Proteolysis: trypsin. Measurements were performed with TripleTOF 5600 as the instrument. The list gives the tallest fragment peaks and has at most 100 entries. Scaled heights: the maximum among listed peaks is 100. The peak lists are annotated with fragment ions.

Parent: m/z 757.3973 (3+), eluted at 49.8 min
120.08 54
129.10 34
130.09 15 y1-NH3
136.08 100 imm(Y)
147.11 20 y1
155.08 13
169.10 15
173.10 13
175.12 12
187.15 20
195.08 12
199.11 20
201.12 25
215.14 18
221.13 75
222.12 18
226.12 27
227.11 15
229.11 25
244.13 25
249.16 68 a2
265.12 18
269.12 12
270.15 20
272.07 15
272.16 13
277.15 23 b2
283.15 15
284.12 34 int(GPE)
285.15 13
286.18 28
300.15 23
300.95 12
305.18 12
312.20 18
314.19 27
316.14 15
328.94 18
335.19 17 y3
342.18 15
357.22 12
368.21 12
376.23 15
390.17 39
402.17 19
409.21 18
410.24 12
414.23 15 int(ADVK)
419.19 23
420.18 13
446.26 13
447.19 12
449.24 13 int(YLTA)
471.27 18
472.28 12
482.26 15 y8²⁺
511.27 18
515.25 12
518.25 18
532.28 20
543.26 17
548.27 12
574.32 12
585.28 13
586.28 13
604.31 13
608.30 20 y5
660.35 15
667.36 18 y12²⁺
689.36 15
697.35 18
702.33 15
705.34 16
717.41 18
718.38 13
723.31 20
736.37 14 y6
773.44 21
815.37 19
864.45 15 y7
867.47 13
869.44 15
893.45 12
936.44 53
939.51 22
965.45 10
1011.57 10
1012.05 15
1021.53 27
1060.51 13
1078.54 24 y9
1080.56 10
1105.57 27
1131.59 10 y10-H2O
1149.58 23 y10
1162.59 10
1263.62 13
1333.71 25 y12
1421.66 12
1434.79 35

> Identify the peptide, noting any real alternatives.
YLGPEYLTAIADVKQC(cam)LTSK
Probability correct: 99%

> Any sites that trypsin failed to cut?
1, after K14.

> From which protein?
Transferrin (LOC100345698, G1TKE4), residues 660 to 679.

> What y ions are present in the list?
y1, y3, y5, y6, y7, y8, y9, y10 and y12.